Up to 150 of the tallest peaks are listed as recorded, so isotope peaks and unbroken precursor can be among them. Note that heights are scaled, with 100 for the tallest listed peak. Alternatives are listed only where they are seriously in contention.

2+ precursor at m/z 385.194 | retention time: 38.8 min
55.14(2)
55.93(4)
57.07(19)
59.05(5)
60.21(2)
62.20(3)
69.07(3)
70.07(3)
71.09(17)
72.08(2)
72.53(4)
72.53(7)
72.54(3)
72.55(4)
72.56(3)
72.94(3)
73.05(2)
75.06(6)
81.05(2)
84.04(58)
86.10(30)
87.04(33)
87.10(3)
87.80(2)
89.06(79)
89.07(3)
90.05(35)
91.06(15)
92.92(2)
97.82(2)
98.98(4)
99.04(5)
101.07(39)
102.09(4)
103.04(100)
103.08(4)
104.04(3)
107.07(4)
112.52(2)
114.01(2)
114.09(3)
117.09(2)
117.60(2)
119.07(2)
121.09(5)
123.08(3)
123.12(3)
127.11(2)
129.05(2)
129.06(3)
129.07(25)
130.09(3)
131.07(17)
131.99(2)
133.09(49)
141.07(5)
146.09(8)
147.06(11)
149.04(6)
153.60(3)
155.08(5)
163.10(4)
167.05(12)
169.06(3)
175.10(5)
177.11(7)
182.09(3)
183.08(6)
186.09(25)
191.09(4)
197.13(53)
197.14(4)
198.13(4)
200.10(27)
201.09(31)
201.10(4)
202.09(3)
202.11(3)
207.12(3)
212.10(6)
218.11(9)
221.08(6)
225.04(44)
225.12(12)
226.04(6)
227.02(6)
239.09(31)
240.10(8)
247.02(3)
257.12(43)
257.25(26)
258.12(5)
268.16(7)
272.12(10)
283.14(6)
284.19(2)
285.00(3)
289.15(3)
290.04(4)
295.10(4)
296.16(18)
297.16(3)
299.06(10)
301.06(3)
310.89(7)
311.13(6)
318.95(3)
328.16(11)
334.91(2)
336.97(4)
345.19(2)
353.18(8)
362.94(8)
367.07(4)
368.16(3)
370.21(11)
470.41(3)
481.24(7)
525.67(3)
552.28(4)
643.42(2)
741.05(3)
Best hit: (pyro)-QLAGQAQA
Conf.: very high
Chemical formula: C32H52N10O12
Protein match: Pyruvate:ferredoxin oxidoreductase, beta subunit (porB, A0A0K2G8G1)
Location: 295-302
Species: Nitrospira moscoviensis
What each peak is: 90.05 y1, 218.11 y2, 289.15 y3, 225.12 b2, 296.16 b3, 353.18 b4, 481.24 b5, 552.28 b6, 200.10 y2-H2O, 201.09 y2-NH3, 272.12 y3-NH3, 84.04 a1, 197.13 a2, 268.16 a3, 257.12 internal AGQ, 328.16 internal QAQ, 370.21 internal LAGQ, 86.10 imm(L/I), 101.07 imm(Q), 87.10 imm(L/I) iso1, 198.13 a2 iso1, 201.10 y2-H2O iso1, 202.09 y2-NH3 iso1, 258.12 internal AGQ iso1, 297.16 b3 iso1

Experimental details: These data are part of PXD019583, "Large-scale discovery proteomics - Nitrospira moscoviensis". Taxonomy: Nitrospira moscoviensis. Sample conditions: run type: fraction series; strain: M-1; genome: NZ_CP011801.1; material: cells; medium: NOB mineral salts medium with nitrite; setting: membrane bioreactor, steady state; extract: soluble protein fraction, high pH reversed-phase fractionated; fraction: high pH fraction 1. Enzyme used for proteolysis: trypsin. The data come from Q Exactive.